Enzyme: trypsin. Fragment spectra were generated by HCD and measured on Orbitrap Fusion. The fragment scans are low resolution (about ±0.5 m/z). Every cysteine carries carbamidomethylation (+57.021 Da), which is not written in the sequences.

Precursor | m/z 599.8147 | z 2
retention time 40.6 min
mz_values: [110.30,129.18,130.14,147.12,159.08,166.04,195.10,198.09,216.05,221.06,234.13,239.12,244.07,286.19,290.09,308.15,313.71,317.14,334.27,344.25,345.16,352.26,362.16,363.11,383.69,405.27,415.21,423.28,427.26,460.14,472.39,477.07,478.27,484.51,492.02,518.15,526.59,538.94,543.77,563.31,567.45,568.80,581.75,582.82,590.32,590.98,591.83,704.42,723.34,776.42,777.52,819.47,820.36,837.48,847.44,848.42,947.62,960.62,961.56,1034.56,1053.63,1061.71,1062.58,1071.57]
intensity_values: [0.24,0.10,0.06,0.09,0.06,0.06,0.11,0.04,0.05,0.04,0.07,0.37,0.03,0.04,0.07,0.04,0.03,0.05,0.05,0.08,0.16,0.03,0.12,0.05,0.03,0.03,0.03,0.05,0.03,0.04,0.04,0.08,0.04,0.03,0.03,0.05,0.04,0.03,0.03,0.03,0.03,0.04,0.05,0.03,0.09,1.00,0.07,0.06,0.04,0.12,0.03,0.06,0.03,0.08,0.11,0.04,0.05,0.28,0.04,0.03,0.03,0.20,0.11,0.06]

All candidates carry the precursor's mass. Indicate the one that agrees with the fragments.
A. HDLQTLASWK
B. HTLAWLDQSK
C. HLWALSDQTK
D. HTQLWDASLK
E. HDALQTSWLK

Option B.

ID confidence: 99%
Peaks accounted for:
ion	m/z
p-H2O 2+	590.98
b2	239.12
y8	960.62
y9	1061.71
y3-NH3	345.16
y3	362.16
y6	776.42
y9 isotope	1062.58
y7	847.44
y1-H2O	129.18
y1	147.12
y5	590.32
y3-H2O	344.25
y4	477.07
b7	837.48
y2	234.13
b6-H2O	704.42
b7-H2O	819.47
imm(W)	159.08
b3-H2O	334.27
b4	423.28
y2-H2O	216.05
y8 isotope	961.56
b2-H2O	221.06
y4-NH3	460.14
y7 isotope	848.42
b4-H2O	405.27
b7-H2O isotope	820.36
y6 isotope	777.52
b3	352.26
b9-H2O	1034.56